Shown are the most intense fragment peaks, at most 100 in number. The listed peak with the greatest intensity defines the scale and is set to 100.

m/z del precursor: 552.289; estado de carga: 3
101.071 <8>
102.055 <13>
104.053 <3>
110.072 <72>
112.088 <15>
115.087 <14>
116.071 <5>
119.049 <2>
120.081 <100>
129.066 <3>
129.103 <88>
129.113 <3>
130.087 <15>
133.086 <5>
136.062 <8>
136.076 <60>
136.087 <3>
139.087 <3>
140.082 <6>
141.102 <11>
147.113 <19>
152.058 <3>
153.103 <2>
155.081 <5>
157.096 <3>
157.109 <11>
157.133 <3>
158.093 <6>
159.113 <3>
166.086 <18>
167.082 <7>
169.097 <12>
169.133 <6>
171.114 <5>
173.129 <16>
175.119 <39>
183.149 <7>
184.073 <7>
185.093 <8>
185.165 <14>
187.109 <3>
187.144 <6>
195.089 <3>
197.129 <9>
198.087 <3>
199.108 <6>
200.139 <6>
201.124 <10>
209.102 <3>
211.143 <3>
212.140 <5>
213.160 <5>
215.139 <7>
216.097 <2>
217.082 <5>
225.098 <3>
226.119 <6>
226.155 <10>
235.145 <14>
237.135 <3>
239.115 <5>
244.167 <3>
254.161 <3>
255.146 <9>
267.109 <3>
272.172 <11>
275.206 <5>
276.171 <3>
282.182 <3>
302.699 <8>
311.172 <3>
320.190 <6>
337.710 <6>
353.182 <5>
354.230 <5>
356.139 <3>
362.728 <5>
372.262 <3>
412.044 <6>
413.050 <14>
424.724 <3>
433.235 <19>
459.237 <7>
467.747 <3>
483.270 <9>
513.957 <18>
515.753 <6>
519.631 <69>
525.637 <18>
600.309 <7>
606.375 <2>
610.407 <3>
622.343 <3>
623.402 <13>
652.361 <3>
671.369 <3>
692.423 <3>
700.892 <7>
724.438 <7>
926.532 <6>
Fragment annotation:
- 102.06: imm(E)
- 112.09: imm(R-NH3)
- 129.11: a1
- 157.11: y1-H2O
- 158.09: y1-NH3
- 175.12: y1
- 237.14: b2-NH3
- 254.16: b2
- 255.15: y2-NH3
- 272.17: y2
- 320.19: y5^2
- 424.72: y7-NH3^2
- 433.24: y7^2
- 467.75: y8-H3PO4^2
- 483.27: y4
- 519.63: p-H3PO4^3
- 606.38: b6-NH3
- 622.34: y5-NH3
- 623.40: b6
- 652.36: y12-H3PO4^2
- 692.42: b7-H3PO4
- 700.89: y13-H3PO4^2
Match: RPGIAKS[Phospho]PERPNPR
Match probability: 0.99
PTMs: phosphorylation on S7 | Elemental formula: C67H116N25O22P | Monoisotopic mass: 1653.8464 Da | Bonds covered: 7 of 13 | Measured neutral mass: 1653.845 Da

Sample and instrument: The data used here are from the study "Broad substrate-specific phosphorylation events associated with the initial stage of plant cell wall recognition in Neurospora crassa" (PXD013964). The sample originates from Neurospora crassa. Recorded for this sample: strain: FGSC 2489; genotype: wild type; medium: Vogel's salts, pre-grown on 2% sucrose; treatment: glucomannodextrins; dose: 2 mM; time: 2 minute; extract: IMAC phosphopeptide enrichment. Spectra were acquired on Q Exactive.